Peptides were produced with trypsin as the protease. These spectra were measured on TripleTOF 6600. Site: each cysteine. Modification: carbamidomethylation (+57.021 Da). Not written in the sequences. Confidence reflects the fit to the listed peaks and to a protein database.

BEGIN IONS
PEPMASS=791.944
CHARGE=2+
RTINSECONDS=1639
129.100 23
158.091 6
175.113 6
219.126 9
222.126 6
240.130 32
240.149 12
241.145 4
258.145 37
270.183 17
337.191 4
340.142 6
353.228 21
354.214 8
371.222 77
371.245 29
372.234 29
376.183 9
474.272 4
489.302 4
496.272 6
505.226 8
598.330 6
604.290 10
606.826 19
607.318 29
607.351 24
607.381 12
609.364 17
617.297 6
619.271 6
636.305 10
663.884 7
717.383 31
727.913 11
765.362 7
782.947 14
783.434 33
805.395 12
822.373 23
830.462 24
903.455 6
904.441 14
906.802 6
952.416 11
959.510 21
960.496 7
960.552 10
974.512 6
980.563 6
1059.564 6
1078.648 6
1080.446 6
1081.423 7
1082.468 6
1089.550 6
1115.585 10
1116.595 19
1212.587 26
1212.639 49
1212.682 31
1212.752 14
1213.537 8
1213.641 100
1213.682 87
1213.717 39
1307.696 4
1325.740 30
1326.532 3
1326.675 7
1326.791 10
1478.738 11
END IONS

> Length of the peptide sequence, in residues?
14 residues.

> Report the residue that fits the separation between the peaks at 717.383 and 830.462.
A difference of 113.079 is observed; it matches leucine or isoleucine (L/I), residue mass 113.084.

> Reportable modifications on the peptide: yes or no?
None to report.

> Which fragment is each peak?
mz,ion
371.222,b3
1212.639,y11
258.145,b2
783.434,p-NH3^2
240.130,b2-H2O
717.383,y6
1325.740,y12
830.462,y7
607.351,b6-NH3
959.510,y8
606.826,y11^2
782.947,p-H2O^2
604.290,y5
1115.585,y10
376.183,y3
505.226,y4
158.091,y1-NH3
496.272,int. PGVEL
598.330,y11-NH3^2
1078.648,b10
1307.696,y12-H2O

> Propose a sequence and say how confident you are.
1. EKLPGVELIVENSR - confident, 99%

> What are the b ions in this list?
b2, b3 and b10.

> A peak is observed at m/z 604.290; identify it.
Identity of m/z 604.290: y5 - the last 5 residues (VENSR), charge 1+.

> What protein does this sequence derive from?
Mth938 domain-containing protein (T265_02511, A0A074ZVR3), residues 321 to 334 (shared; other genes: 1).